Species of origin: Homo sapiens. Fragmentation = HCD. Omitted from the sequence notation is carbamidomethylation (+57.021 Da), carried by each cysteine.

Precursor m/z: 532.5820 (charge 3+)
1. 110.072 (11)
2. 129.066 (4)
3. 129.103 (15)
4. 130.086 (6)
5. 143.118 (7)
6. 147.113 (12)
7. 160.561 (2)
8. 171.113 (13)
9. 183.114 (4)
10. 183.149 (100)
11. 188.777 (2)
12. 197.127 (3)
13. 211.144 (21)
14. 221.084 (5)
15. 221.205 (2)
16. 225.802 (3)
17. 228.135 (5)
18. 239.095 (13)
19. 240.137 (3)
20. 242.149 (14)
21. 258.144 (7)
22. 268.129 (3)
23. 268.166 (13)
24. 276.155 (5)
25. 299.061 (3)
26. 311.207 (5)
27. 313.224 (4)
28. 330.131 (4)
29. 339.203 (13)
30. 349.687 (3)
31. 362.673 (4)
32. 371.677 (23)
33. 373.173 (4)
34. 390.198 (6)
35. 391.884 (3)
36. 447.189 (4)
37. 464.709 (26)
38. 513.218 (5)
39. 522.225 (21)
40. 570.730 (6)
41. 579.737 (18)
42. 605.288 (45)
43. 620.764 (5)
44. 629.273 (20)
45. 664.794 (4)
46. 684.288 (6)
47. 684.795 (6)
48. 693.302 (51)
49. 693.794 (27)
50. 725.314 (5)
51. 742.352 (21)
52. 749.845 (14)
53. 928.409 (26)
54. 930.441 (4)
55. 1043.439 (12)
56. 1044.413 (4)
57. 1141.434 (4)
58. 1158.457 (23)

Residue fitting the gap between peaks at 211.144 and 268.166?
Observed difference: 57.022. Matching residue: glycine (G). Residue mass: 57.021.

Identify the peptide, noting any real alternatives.
PLGAVDDGEHSQNEK - 0.99

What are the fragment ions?
y1 +K (147.113); y2 +E (276.155); y3 +N (390.198); y5 +SQ (605.288); y6 +H (742.352); y6 2+ (371.677); y8 +GE (928.409); y8 2+ (464.709); y9 +D (1043.439); y9 2+ (522.225); y10 +D (1158.457); y10 2+ (579.737); y11 2+ +V (629.273); y12 2+ +A (664.794); y13 2+ +G (693.302); y14 2+ +L (749.845); b2 +PL (211.144); b3 +G (268.166); b4 +A (339.203); b14 2+ (725.314); y1-H2O (129.103); y1-NH3 (130.086); y2-H2O (258.144); y3-NH3 (373.173); y6-H2O 2+ (362.673); y9-H2O 2+ (513.218); y10-NH3 (1141.434); y10-H2O 2+ (570.730); y11-NH3 2+ (620.764); y13-H2O 2+ (684.288); y13-NH3 2+ (684.795); a2 (183.149); a4 (311.207); GA internal (129.066); LG-CO internal (143.118); LG internal (171.113); GAV internal (228.135); LGA internal (242.149); VDD internal (330.131); imm H (110.072)

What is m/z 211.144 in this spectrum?
m/z 211.144 is b2: the first 2 residues (PL), charge 1+.

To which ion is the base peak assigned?
The identity of the m/z 183.149 peak is a2: the first 2 residues (PL), charge 1+, minus CO.

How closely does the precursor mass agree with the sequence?
A theoretical m/z of 532.5814 puts the error at +1.2 ppm.

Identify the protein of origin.
Beta-Ala-His dipeptidase (CNDP1, Q96KN2), residues 469 to 483.